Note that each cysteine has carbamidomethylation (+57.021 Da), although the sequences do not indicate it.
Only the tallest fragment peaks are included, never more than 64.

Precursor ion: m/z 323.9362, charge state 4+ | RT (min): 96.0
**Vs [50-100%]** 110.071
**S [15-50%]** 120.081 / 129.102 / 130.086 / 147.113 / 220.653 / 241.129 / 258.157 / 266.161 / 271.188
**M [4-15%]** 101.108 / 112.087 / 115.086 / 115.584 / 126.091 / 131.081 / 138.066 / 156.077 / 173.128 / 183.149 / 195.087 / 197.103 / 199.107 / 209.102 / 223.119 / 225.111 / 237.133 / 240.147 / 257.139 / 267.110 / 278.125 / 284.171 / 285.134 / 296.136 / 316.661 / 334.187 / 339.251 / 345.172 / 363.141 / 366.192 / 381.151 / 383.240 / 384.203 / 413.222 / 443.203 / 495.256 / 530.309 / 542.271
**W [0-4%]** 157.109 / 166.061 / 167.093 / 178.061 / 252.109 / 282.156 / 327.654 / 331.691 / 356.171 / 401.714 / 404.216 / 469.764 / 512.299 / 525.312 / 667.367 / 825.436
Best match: TRPLSAHFVHK, very strong, 99%
Modified residues: none
Molecular formula: C59H93N19O14
Calculated monoisotopic mass: 1291.7149 Da
Bond coverage: 8 of 10
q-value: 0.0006
Measured neutral mass: 1291.716 Da
Order not fixed by the main ion series: T1-R2, S5-A6
Annotated peaks: {"immonium H": 110.071, "y_1-H2O": 129.102, "b_2-NH3": 241.129, "y_1-NH3": 130.086, "y_1": 147.113, "b_2": 258.157, "y_2-H2O": 266.161, "immonium F": 120.081, "int. HFV": 384.203, "y_2": 284.171, "immonium R-NH3": 112.087, "int. HF": 285.134, "y_5^2": 334.187, "y_4": 530.309, "int. SAH": 296.136, "b_2-H2O": 240.147, "y_7^2": 413.222, "int. VH": 237.133, "int. SAHF": 443.203, "int. AH": 209.102, "int. SAH-H2O": 278.125, "int. HF-CO": 257.139, "y_3": 383.240, "immonium K": 101.108, "y_5": 667.367, "y_4-H2O": 512.299, "y_7-H2O^2": 404.216, "int. AHF": 356.171, "y_8^2": 469.764, "y_7": 825.436}

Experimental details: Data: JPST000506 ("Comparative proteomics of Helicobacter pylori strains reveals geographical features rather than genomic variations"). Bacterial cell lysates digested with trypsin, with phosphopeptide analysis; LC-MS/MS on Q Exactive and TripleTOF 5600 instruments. Recorded for this sample: organism: Helicobacter pylori. The proteins underwent trypsin digestion.